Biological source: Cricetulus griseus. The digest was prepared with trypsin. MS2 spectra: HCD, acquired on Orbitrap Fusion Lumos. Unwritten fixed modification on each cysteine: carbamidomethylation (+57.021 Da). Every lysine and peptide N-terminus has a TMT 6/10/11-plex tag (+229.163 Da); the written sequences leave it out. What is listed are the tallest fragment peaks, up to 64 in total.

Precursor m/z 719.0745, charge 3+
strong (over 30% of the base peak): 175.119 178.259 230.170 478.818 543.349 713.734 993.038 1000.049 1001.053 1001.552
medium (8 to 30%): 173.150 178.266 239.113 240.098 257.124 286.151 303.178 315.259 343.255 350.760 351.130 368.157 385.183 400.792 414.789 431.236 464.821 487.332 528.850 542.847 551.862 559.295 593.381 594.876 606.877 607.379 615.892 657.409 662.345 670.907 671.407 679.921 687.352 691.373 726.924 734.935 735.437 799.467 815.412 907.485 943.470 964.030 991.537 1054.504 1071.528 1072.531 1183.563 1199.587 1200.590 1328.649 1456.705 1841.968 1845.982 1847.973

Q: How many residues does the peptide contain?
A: Number of residues: 13.

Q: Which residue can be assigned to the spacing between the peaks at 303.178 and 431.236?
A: Observed 128.058, residue mass 128.059, matched to glutamine (Q).

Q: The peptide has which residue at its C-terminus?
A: R, that is, arginine.

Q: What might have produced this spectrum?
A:
#1 LKQQQQQQQQQQR (0.99)

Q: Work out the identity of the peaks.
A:
- y1, 175.119
- intact tag, 230.170
- y2-NH3, 286.151
- y2, 303.178
- a1, 315.259
- b1, 343.255
- b2^2, 350.760
- int(QQQ), 385.183
- b3^2, 414.789
- y3, 431.236
- b4^2, 478.818
- b5^2, 542.847
- y4, 559.295
- b6^2, 606.877
- b6^2 isotope, 607.379
- b7^2, 670.907
- b7^2 isotope, 671.407
- y5, 687.352
- b8^2, 734.935
- y6, 815.412
- y7, 943.470
- y8-NH3, 1054.504
- y8, 1071.528
- y8 isotope, 1072.531
- y9, 1199.587

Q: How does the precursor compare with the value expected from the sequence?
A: The m/z calculates to 719.0747, so the error is -0.3 ppm.

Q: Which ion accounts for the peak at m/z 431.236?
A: It is y3 at m/z 431.236: the last 3 residues (QQR), charge 1+.

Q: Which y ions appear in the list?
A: y1, y2, y3, y4, y5, y6, y7, y8 and y9.